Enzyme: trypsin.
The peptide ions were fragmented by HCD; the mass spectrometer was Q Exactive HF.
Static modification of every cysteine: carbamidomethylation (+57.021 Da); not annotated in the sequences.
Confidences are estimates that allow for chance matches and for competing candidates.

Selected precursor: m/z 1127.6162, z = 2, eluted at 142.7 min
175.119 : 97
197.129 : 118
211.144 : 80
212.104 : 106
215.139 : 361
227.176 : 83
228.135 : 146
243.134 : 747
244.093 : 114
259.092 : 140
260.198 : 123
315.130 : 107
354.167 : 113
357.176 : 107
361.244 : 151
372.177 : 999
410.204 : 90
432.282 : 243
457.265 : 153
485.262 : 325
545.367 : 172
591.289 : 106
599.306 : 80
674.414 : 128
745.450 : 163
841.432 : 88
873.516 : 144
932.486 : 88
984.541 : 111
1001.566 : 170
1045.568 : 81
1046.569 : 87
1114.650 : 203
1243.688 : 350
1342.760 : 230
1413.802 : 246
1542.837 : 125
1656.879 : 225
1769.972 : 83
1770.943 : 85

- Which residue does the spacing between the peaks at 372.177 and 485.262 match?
  Between the peaks lies a gap of 113.085, matching leucine or isoleucine (L/I), for which the residue mass is 113.084.

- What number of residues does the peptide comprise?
  Number of residues: 20.

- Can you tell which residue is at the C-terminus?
  Lysine (K).

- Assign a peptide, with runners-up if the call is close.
  #1 LEEILNEAVELQQAEIATLK, probability 0.99

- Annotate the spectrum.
  y2 at 260.198, y3 at 361.244, y4 at 432.282, y5 at 545.367, y6 at 674.414, y7 at 745.450, y8 at 873.516, y9 at 1001.566, y10 at 1114.650, y11 at 1243.688, y12 at 1342.760, y13 at 1413.802, y14 at 1542.837, y15 at 1656.879, y16 at 1769.972, b2 at 243.134, b3 at 372.177, b4 at 485.262, b7 at 841.432, y9-NH3 at 984.541, b3-H2O at 354.167, a2 at 215.139, a4 at 457.265, IL internal at 227.176, LN internal at 228.135, NE internal at 244.093, EE internal at 259.092, NEA internal at 315.130, LNE internal at 357.176

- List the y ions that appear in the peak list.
  y2, y3, y4, y5, y6, y7, y8, y9, y10, y11, y12, y13, y14, y15 and y16.

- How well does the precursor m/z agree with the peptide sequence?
  The error is +3.3 ppm relative to the theoretical m/z of 1127.6125.